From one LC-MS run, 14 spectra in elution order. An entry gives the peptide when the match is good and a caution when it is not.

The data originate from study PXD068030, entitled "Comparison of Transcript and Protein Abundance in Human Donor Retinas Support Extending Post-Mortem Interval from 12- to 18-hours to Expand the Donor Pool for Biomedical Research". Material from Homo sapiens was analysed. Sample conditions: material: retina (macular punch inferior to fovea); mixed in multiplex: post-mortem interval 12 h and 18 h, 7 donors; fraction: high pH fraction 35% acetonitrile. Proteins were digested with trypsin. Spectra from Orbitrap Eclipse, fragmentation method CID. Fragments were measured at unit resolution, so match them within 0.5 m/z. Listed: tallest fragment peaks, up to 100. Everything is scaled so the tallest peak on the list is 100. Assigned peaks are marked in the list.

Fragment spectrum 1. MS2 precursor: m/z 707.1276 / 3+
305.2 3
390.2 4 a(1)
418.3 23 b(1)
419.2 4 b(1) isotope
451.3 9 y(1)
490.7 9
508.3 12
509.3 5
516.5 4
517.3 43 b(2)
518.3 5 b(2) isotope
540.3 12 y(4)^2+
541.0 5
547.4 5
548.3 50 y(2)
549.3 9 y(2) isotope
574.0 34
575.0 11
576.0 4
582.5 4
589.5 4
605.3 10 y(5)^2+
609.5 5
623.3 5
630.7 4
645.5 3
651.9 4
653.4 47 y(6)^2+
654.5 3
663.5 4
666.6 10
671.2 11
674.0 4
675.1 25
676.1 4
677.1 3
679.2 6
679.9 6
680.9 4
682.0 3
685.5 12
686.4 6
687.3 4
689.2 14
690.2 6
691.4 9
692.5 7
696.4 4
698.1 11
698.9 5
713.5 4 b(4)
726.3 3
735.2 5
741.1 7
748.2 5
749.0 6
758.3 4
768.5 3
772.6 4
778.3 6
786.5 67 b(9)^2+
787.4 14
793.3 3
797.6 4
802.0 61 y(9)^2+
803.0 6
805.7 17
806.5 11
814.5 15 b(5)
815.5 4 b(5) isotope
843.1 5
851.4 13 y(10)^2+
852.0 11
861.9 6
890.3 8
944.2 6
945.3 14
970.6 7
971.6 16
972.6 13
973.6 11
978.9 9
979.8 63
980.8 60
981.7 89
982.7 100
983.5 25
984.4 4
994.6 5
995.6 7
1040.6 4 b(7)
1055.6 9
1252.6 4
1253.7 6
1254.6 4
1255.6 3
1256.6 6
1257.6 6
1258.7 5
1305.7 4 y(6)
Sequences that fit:
1. [TMTpro]-LVPVTPEVK[TMTpro]PK[TMTpro] - 0.99

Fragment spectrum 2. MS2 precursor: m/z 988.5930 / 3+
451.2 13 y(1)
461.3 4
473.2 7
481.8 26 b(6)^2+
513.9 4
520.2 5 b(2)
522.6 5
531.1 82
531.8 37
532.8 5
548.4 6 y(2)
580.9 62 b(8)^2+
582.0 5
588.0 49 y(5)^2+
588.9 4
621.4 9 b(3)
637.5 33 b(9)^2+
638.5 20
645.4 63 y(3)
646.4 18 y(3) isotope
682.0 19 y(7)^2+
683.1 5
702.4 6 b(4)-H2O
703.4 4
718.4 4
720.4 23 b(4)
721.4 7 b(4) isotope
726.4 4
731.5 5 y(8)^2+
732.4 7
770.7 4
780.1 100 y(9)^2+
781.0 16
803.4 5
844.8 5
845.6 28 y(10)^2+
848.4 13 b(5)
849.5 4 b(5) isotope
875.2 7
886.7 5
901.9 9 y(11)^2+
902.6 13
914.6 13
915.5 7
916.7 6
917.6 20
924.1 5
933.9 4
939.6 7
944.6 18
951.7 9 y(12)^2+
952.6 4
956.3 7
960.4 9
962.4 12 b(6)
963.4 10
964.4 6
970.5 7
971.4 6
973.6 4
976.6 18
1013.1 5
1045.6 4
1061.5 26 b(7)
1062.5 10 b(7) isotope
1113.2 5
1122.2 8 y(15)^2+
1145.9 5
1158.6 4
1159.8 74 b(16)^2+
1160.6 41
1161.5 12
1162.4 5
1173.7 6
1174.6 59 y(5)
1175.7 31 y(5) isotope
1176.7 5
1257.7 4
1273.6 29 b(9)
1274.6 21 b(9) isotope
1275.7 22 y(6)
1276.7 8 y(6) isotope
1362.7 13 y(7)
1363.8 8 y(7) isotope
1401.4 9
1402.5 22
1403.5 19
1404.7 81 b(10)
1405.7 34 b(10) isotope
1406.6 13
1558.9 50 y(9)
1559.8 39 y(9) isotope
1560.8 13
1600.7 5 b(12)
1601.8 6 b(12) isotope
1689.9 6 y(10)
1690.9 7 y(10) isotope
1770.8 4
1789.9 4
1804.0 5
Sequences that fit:
1. [TMTpro]-SQTVQNVVLMPVSTPK[TMTpro]PPK[TMTpro] with an M+1 precursor - 0.99

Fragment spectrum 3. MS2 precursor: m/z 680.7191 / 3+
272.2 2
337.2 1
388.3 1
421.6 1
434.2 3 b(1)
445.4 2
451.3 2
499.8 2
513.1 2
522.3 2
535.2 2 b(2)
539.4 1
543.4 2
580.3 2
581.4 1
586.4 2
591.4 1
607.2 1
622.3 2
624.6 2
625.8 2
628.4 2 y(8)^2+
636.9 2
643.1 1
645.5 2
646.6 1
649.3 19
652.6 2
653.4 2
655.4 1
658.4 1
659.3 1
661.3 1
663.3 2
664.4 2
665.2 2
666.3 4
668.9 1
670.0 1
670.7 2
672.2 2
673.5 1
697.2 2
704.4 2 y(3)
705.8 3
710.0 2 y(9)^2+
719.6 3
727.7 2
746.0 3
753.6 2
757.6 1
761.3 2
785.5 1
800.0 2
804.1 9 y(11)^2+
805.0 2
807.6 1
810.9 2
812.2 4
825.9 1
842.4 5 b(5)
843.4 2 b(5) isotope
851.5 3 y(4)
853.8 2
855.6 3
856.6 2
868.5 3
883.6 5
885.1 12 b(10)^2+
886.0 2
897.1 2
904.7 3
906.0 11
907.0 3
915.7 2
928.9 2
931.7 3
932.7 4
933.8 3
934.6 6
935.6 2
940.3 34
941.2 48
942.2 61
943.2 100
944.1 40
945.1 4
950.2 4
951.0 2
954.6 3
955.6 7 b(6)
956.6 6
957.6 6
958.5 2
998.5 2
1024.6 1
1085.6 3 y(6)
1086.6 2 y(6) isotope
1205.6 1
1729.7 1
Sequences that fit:
1. [TMTpro]-ETSYGLSFFK[TMTpro]PR - 0.90

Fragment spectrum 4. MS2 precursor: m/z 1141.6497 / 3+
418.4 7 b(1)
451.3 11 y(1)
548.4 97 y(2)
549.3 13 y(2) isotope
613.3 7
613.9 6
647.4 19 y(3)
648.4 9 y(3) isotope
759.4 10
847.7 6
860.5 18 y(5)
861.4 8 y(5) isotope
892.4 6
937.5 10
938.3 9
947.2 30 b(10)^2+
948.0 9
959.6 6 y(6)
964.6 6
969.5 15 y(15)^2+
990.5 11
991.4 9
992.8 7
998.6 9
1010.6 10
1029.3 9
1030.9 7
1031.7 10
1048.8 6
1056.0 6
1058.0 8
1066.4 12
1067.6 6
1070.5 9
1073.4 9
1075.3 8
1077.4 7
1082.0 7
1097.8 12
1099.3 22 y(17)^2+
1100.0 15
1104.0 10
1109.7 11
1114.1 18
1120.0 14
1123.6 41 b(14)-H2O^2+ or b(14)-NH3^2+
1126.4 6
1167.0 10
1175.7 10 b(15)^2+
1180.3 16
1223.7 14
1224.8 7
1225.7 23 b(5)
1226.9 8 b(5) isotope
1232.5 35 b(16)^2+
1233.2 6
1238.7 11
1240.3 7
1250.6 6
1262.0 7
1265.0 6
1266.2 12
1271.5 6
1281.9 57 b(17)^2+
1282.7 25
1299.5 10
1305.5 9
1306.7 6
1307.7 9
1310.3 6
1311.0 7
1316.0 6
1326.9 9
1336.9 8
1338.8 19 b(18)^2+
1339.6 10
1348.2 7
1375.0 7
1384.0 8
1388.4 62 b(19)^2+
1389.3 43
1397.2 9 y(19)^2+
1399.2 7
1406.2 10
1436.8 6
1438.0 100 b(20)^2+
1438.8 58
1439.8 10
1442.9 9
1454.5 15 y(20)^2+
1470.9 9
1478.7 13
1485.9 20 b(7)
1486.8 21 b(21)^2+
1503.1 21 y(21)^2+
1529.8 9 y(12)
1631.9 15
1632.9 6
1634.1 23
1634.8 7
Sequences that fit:
1. [TMTpro]-LPDYK[TMTpro]PYPM[Oxidation]YPATTSLVNVVPK[TMTpro] with an M+1 precursor - 0.99

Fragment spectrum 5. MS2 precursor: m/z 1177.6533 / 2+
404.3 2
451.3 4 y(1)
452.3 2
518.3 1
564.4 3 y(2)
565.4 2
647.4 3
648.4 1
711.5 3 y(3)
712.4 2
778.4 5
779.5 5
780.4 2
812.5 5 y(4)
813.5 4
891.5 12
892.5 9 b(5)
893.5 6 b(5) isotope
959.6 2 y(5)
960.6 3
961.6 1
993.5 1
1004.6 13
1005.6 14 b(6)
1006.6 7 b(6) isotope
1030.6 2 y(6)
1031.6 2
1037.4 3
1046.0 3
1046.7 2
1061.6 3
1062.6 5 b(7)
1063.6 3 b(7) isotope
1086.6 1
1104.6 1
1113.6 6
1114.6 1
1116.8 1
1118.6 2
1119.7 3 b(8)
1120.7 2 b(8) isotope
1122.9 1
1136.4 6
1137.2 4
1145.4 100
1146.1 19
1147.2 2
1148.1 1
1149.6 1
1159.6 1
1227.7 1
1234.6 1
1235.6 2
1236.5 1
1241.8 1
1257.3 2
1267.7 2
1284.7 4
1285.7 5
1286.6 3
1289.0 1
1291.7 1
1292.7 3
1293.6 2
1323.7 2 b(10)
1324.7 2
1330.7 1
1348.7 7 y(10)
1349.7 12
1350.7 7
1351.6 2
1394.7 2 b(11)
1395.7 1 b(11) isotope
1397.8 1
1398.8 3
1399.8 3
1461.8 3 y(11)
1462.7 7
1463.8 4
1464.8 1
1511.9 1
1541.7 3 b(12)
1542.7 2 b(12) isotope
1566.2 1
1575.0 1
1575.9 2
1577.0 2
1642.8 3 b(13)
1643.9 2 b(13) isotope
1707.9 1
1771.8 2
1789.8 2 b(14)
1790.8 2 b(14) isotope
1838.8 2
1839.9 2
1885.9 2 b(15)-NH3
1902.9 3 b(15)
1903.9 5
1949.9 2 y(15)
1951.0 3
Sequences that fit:
1. [TMTpro]-VN[Deamidated]EMIIGGGM[Oxidation]AFTFLK[TMTpro] with an M+1 precursor - 0.90

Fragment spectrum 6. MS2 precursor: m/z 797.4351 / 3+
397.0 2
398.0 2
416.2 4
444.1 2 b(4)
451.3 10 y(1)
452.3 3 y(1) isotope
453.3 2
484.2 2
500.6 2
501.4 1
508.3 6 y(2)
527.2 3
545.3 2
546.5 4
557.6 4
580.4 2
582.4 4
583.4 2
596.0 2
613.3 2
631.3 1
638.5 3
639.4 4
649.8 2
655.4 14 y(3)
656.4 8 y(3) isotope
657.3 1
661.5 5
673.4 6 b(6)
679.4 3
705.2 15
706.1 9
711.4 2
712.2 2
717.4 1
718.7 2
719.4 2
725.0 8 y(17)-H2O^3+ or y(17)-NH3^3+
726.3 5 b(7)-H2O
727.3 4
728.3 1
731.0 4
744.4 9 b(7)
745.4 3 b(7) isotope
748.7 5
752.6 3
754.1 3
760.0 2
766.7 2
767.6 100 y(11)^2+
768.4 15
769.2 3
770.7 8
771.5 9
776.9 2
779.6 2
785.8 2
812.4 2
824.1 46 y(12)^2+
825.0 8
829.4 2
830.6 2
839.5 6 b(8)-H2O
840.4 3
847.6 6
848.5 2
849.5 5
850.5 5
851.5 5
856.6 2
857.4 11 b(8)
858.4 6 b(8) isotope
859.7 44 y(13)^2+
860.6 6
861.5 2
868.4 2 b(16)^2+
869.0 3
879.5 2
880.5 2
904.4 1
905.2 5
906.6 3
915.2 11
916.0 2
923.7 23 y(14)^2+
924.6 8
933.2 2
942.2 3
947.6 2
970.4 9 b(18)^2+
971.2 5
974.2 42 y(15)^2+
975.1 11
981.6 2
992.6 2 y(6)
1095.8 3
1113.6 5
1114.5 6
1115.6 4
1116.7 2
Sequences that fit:
1. ISGWTQALPDMVVSHLFGK[TMTpro] - 0.99

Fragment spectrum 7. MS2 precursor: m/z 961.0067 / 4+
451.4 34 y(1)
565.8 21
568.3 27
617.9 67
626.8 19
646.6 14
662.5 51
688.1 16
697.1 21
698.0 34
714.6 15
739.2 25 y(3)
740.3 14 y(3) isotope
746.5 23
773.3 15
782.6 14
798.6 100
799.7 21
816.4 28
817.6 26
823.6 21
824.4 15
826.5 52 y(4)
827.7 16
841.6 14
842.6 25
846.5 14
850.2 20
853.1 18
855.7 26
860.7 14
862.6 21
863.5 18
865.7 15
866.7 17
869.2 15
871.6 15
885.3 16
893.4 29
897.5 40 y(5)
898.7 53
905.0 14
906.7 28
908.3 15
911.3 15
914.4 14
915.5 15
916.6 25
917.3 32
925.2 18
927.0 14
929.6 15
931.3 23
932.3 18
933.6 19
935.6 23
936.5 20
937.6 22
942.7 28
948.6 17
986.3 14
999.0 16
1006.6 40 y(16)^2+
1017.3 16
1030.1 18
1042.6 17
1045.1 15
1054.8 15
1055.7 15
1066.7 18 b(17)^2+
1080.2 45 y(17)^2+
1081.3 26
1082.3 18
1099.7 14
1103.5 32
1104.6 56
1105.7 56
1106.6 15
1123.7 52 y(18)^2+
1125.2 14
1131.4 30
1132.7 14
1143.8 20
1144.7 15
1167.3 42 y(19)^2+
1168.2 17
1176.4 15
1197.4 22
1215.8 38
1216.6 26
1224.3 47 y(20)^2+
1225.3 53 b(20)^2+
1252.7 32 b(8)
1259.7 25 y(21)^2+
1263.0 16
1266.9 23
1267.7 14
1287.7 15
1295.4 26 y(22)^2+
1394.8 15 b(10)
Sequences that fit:
1. [TMTpro]-IQEFTETVAANSSFSQSFAVTPILAASC[Carbamidomethyl]QK[TMTpro] - 0.99

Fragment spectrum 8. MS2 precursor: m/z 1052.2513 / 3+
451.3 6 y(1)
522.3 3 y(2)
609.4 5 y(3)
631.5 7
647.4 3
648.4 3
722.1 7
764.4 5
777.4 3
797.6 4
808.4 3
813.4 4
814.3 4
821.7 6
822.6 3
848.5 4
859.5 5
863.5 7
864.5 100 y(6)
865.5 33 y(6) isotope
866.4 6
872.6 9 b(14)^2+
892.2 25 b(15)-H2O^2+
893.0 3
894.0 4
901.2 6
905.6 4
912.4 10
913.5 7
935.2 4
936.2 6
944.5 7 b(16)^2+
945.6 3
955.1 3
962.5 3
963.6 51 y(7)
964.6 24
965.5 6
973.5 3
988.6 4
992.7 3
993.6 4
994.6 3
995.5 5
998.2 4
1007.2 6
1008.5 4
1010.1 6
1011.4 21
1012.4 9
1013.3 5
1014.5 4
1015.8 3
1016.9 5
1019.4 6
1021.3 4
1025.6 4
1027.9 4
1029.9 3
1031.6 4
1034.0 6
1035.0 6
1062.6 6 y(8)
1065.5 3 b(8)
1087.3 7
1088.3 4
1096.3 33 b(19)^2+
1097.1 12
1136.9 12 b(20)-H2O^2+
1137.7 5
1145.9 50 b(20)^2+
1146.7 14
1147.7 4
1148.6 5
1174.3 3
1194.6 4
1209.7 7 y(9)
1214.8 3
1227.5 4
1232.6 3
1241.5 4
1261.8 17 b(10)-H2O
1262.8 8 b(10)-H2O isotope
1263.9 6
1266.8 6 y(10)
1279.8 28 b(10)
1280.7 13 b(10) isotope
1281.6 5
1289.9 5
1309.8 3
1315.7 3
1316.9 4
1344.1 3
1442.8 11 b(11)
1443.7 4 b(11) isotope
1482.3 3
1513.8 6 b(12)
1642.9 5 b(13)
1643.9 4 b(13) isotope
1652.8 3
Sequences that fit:
1. [TMTpro]-GAAFLSITTIYAETGSGFVVPSASAK[TMTpro] with an M+1 precursor - 0.99

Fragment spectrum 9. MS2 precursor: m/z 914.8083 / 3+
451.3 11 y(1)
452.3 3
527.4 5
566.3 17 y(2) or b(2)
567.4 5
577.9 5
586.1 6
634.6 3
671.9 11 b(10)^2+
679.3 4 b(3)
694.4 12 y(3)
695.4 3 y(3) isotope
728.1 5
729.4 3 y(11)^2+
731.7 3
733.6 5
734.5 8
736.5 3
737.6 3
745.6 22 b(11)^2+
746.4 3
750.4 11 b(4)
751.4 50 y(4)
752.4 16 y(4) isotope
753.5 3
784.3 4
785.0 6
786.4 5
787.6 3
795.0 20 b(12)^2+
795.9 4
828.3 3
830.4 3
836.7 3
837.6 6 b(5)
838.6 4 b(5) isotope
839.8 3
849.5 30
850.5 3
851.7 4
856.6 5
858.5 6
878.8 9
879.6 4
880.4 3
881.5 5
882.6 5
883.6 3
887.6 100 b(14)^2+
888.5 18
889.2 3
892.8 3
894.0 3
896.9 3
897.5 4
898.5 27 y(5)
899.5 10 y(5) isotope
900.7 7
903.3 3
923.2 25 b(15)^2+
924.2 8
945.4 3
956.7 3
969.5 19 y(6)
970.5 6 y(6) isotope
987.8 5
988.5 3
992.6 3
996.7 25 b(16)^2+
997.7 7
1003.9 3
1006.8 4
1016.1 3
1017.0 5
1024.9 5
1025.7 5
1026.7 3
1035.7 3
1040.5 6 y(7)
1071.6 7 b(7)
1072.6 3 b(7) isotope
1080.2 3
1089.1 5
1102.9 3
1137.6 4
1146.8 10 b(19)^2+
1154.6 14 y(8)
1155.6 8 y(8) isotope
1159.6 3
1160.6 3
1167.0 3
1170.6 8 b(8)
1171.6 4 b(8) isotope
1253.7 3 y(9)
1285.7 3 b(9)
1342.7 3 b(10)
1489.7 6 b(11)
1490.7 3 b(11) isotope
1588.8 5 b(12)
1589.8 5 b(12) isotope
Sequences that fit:
1. [TMTpro]-M[Oxidation]NLASSFVN[Deamidated]GFVNAAFGQDK[TMTpro] - 0.80
2. something unlisted - 0.20

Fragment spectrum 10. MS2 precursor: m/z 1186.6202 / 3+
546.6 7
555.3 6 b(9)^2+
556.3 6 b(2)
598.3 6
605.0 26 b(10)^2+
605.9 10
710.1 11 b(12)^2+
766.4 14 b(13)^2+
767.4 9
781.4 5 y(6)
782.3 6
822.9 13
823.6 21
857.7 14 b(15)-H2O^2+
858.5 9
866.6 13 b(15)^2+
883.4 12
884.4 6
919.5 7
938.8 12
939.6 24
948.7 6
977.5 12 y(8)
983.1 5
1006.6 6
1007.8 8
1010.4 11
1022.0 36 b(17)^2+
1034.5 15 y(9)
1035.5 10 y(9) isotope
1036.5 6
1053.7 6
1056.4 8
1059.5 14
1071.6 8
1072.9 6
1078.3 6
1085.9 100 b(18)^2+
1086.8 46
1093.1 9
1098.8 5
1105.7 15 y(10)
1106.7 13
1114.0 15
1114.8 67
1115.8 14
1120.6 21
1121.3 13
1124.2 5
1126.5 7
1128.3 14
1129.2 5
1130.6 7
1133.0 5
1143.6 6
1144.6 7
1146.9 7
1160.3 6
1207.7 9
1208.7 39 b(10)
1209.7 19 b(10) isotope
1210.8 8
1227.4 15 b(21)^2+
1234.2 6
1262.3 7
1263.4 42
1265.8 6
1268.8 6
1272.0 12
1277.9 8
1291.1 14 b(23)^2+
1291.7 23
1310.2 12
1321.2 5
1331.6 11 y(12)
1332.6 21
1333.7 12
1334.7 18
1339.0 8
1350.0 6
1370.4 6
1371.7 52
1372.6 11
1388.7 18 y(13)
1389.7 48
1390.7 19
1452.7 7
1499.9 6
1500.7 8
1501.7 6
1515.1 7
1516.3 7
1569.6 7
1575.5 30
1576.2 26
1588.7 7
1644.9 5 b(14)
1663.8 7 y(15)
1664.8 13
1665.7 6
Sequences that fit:
1. [TMTpro]-HNPGGPSSAVPLLLSYFQGPEAGPVHLFTTY - 0.99

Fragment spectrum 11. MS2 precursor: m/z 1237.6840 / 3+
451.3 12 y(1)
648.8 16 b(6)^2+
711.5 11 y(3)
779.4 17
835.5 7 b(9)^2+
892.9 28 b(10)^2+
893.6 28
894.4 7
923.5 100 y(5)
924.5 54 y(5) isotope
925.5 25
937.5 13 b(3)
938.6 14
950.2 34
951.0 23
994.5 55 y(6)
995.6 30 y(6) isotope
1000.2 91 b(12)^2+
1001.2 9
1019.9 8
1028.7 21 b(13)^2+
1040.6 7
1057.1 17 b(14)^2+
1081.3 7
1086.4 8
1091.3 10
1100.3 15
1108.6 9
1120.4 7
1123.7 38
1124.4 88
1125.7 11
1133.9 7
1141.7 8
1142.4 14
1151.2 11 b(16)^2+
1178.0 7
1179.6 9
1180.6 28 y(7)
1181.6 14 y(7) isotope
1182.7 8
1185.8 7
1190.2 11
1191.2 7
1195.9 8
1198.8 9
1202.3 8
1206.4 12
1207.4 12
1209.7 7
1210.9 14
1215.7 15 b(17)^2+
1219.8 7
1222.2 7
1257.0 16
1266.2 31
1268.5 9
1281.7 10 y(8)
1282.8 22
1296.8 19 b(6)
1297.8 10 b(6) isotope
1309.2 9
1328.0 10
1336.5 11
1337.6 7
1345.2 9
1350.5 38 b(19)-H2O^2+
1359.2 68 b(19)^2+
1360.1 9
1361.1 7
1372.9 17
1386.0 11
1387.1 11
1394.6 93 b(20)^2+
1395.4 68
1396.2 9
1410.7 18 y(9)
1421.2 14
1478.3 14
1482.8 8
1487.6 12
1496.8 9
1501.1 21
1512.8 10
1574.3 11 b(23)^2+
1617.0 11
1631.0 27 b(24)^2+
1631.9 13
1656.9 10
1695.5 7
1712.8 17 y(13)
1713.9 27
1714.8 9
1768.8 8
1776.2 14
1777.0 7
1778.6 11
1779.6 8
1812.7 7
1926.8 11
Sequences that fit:
1. [TMTpro]-SLK[TMTpro]PFDFILDN[Deamidated]VGGSTETWAPDFLK[TMTpro] - 0.90

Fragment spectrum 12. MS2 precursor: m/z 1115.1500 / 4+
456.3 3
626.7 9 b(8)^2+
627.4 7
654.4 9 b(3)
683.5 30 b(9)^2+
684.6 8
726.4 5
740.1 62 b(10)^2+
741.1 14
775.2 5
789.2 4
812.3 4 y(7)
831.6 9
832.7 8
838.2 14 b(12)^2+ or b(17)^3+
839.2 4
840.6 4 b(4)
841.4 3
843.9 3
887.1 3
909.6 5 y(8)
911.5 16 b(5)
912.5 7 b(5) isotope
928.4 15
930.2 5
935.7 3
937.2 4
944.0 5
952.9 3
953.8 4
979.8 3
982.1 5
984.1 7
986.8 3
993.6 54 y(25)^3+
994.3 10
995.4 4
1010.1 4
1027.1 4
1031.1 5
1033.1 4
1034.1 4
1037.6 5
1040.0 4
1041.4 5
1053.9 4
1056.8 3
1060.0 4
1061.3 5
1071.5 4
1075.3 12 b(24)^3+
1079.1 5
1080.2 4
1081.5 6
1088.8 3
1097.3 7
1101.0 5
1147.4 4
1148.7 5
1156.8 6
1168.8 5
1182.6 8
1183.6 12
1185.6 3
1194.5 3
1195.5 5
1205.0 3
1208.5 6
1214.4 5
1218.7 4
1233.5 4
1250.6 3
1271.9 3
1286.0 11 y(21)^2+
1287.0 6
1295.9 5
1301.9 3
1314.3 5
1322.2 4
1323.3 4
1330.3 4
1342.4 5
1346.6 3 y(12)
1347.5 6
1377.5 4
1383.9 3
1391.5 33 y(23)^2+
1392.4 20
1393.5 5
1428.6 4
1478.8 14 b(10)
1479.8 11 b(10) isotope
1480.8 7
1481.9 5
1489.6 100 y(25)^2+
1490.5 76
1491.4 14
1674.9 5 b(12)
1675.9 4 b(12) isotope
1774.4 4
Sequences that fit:
1. [TMTpro]-HIVWAPEDLLPVPLPK[TMTpro]PDPVSSINLPLPPLIADQR with an M+2 precursor - 0.90

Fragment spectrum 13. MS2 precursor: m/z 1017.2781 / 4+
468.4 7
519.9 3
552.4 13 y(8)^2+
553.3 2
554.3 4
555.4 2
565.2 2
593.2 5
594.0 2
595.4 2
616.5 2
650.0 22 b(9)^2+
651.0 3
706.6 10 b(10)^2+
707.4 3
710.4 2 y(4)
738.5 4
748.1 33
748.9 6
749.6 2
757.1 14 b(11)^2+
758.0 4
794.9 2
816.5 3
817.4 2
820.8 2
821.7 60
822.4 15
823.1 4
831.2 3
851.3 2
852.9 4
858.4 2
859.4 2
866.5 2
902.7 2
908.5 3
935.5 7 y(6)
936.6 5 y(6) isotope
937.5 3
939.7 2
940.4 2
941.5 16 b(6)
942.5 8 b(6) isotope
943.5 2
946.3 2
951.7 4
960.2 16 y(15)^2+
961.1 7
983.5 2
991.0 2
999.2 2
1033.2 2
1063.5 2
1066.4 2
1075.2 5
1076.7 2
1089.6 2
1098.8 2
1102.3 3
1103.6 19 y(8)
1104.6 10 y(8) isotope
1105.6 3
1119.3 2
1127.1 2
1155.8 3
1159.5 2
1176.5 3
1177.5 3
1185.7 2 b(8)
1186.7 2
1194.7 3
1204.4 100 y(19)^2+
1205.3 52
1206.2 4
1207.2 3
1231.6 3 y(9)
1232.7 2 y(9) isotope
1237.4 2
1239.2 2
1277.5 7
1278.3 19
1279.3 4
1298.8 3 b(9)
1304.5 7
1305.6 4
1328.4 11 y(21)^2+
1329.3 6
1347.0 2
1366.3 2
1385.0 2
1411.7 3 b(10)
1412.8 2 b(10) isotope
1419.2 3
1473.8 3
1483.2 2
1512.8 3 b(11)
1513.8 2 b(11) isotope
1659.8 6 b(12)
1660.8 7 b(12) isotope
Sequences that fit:
1. [TMTpro]-LGSN[Deamidated]TYPFLLTFPDYLPC[Carbamidomethyl]SVMLQPAPQDSGK[TMTpro] - 0.90

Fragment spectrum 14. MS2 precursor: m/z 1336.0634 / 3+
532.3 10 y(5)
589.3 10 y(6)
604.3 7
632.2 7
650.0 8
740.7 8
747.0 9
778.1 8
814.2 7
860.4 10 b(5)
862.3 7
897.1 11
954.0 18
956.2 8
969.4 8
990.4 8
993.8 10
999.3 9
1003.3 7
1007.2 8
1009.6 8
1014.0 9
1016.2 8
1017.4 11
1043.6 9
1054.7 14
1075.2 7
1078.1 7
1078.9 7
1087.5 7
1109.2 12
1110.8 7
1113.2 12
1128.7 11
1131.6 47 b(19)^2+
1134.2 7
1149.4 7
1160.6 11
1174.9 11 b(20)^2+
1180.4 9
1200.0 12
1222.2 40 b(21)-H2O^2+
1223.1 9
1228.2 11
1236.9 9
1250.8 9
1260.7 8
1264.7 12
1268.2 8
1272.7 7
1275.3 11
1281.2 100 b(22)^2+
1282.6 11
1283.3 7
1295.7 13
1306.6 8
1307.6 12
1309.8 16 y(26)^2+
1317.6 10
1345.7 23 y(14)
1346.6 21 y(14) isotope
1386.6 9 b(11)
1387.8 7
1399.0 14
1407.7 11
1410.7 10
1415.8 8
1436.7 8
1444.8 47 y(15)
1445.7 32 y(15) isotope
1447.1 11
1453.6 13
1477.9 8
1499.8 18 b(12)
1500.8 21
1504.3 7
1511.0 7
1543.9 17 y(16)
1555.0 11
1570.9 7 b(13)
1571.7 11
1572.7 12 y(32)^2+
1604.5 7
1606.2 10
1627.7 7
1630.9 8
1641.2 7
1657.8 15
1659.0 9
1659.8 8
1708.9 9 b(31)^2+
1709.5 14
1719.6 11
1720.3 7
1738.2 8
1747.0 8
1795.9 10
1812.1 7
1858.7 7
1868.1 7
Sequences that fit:
1. [TMTpro]-SLLELGGNNAIIAFEDADLSLVVPSALFAAVGTAGQR with an M+2 precursor - 0.65
2. [TMTpro]-SLLELGGNN[Deamidated]AIIAFEDADLSLVVPSALFAAVGTAGQR with an M+1 precursor - 0.15
3. [TMTpro]-SLLELGGN[Deamidated]NAIIAFEDADLSLVVPSALFAAVGTAGQR with an M+1 precursor - 0.10
A deamidated peptide is hard to tell from a heavier isotope of the unmodified one.